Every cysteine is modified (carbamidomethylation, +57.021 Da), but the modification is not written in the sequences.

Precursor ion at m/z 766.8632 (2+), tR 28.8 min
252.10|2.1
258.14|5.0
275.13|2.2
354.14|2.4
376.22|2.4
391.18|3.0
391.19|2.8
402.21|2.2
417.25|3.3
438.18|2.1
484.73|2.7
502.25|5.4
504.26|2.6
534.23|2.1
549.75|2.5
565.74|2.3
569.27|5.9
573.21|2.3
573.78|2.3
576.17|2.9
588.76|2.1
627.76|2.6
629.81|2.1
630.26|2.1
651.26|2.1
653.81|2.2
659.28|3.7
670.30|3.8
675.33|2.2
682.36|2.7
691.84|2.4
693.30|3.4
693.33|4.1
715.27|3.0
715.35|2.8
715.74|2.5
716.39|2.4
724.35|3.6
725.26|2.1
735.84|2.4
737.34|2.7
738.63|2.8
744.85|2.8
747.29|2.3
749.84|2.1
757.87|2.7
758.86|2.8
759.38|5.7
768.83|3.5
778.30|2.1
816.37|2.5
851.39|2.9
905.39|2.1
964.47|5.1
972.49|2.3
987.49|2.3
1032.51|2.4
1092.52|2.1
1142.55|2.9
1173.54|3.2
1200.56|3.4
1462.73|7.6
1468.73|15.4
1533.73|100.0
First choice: SPGQAQLM(ox)EAIDEK
Certainty: probable
Modified residues: oxidation on M8
Chemical formula: C63H105N17O25S
Mass error: -4.5 ppm
Cleavages seen: 4 of 13
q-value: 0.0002
Stretches of unproven order: S1-A5, M8-I11, D12-K14
Explained peaks: y2-H2O (258.14), y3 (391.18), b6 (569.27), b7 (682.36), y7 (851.39), y8 (964.47), y9 (1092.52), b11 (1142.55)

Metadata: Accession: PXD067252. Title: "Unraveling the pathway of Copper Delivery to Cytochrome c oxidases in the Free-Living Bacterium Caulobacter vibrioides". The specimen is from Caulobacter vibrioides NA1000. The sample: strain: NA1000; material: whole cells. The proteins underwent trypsin digestion. Spectrometer: timsTOF Pro.